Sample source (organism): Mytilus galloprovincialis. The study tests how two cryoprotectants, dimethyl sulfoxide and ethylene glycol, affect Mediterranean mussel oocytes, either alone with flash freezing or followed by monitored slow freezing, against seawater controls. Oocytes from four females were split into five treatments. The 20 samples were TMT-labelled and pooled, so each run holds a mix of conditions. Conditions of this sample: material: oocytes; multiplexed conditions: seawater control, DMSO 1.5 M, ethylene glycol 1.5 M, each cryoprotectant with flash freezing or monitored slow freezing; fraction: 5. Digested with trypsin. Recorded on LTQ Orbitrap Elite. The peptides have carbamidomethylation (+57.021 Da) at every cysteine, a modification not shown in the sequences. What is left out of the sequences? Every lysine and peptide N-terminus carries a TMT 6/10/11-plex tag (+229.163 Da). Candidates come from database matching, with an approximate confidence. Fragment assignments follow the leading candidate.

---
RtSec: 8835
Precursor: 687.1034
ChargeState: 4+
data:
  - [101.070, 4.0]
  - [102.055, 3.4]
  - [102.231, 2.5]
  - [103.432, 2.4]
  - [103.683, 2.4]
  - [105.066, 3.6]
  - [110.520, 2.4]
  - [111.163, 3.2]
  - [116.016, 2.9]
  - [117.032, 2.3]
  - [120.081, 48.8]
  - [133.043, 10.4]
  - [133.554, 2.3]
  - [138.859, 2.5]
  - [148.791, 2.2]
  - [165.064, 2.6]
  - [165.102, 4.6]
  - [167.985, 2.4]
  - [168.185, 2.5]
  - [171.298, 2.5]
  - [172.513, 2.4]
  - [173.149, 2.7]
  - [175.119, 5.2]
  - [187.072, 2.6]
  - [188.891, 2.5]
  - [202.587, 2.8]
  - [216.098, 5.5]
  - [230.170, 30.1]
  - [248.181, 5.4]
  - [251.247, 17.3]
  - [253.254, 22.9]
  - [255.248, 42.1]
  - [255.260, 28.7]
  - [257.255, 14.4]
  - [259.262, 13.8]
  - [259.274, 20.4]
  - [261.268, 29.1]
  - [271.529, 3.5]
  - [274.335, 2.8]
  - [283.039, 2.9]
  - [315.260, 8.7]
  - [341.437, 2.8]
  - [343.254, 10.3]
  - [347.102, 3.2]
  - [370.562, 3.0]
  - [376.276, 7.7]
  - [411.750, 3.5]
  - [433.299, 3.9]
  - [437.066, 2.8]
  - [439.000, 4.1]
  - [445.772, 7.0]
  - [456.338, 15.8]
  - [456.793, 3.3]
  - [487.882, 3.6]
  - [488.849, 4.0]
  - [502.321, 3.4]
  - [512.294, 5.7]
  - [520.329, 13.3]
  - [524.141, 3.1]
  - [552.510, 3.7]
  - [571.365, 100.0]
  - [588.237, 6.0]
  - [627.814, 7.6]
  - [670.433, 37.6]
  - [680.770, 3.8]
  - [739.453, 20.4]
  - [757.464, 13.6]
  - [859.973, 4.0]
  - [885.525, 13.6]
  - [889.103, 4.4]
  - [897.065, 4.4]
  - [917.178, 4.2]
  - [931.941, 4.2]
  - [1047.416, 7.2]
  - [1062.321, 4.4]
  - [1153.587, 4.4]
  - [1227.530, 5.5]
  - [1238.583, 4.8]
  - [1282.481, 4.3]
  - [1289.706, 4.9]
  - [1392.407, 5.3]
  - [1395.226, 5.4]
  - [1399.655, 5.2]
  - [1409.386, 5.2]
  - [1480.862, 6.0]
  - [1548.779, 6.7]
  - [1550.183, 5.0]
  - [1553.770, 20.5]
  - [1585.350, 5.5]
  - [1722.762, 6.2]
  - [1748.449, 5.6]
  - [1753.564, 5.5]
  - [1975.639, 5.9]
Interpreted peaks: 376.276 (y_1+) | 433.299 (y_2+) | 520.329 (y_3+) | 627.814 (y_9++) | 1553.770 (y_12+) | 343.254 (b_1+) | 456.338 (b_2+) | 571.365 (b_3+) | 670.433 (b_4+) | 757.464 (b_5+) | 885.525 (b_6+) | 502.321 (y_3-H2O+) | 739.453 (b_5-H2O+) | 315.260 (a_1+) | 347.102 (int. CGE) | 101.070 (immonium Q) | 102.055 (immonium E) | 120.081 (immonium F) | 133.043 (immonium C(cam)) | 230.170 (tag ion)
Likeliest peptide: ILDVSQFCGEISNRDDFSGK
Est. probability: 0.99
Runners-up: none close
PTMs: only the fixed ones
Mass error: -0.0 ppm
Intensity explained: 45%
Backbone bonds with an ion: 11 of 19
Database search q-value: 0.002
Protein match: ZP domain-containing protein (MGAL_10B092355A, A0A8B6GHH0)
Location: 27-46
Termini: one end was not made by the enzyme
Order taken from the database: F7-C8, G9-I11, S12-F17